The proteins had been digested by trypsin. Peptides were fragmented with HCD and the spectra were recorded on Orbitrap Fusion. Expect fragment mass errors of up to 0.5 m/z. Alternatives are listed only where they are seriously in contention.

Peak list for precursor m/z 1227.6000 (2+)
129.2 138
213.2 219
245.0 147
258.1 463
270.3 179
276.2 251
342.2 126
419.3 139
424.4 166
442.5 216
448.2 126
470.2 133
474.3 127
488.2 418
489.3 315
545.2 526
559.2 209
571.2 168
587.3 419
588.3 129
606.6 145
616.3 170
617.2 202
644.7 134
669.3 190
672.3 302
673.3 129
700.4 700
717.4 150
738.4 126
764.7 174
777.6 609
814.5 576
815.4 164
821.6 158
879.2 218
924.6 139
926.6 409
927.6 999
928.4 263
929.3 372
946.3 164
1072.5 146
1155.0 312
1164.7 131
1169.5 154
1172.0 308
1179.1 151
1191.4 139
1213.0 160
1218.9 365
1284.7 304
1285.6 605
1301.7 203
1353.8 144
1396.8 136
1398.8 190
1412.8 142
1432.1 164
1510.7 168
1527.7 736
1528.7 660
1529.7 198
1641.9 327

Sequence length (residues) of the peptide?
22 residues in total.

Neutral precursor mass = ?
2453.185 Da, obtained as 2 × (m/z − 1.00728).

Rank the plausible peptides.
MLRGELPEGWDKDLPTAGPDEK
P(correct): 99%

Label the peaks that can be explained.
129.2 (y1-H2O) | 245.0 (b2) | 258.1 (y2-H2O) | 276.2 (y2) | 470.2 (y4-H2O) | 488.2 (y4) | 545.2 (y5) | 559.2 (a5) | 587.3 (b5) | 588.3 (b5 13C) | 616.3 (y6) | 700.4 (b6) | 717.4 (y7) | 814.5 (y8) | 815.4 (y8 13C) | 926.6 (b8) | 927.6 (y9) | 928.4 (y9 13C) | 1169.5 (b10) | 1218.9 (precursor-H2O++) | 1284.7 (b11) | 1285.6 (y12) | 1412.8 (b12) | 1510.7 (b13-NH3 or y14-H2O) | 1527.7 (b13) | 1528.7 (y14) | 1529.7 (y14 13C)

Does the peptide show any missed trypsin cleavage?
2, C-terminal to R3 and K12.

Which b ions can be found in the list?
b2, b5, b6, b8, b10, b11, b12 and b13.